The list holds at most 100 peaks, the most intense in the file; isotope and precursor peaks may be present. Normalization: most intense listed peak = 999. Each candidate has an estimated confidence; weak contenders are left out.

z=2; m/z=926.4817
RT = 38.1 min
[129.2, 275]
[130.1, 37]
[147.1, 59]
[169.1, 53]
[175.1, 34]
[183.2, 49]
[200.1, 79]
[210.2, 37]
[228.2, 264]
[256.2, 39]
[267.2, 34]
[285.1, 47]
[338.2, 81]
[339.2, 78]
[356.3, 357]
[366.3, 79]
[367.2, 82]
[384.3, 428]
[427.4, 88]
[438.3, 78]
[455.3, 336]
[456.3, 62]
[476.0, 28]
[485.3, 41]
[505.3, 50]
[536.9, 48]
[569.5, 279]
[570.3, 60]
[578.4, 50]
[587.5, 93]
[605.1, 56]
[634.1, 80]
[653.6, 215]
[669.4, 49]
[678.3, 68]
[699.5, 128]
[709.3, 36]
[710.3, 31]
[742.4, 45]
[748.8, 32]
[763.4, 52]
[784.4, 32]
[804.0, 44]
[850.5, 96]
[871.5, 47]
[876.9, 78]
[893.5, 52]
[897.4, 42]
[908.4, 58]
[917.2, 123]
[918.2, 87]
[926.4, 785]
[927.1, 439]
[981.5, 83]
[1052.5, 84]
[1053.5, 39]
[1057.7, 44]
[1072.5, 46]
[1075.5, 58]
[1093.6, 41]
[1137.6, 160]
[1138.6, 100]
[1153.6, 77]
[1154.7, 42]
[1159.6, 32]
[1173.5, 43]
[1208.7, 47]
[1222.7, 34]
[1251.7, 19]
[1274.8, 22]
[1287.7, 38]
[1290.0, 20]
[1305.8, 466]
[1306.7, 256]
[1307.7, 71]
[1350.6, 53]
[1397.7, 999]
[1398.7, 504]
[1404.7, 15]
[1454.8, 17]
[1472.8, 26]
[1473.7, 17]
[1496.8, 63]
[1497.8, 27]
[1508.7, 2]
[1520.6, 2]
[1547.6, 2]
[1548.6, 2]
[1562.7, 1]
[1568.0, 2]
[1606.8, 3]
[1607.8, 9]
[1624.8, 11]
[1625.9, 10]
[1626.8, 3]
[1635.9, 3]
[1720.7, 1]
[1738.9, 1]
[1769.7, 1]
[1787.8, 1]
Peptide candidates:
1. VKQVPFTAMSEESISAK (99%)
Mods: none; Chemical formula: C81H134N20O27S; Calculated monoisotopic mass: 1850.9448 Da; Explained intensity: 43%; Backbone bonds with an ion: 10 of 16; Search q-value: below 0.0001; Protein match: DNA mismatch repair protein Msh2 (Msh2, P43247); Species: Mus musculus
Annotated peaks: y1-H2O 129.2; y1 147.1; b2-H2O 210.2; b2 228.2; b3-H2O 338.2; b3 356.3; a4 427.4; b4-NH3 438.3; b4 455.3; b4 M+1 456.3; y5 505.3; b6 699.5; y7 763.4; y8 850.5; b8 871.5; p-H2O++ 917.2; y9 981.5; y10 1052.5; y10 M+1 1053.5; b10-NH3 1072.5; y11 1153.6; y11 M+1 1154.7; y13 1397.7; y13 M+1 1398.7; y14 1496.8; y14 M+1 1497.8; y15-NH3 1607.8

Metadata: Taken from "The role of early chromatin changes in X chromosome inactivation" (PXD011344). Sample species: Mus musculus. The sample: strain: TX1072 female embryonic stem cell line or derived clone; material: embryonic stem cell nuclear extract; extract: anti-FLAG immunoprecipitation, on-bead digest. enzyme=trypsin. Fragmentation: HCD; instrument: Orbitrap Fusion. Expect fragment mass errors of up to 0.5 m/z.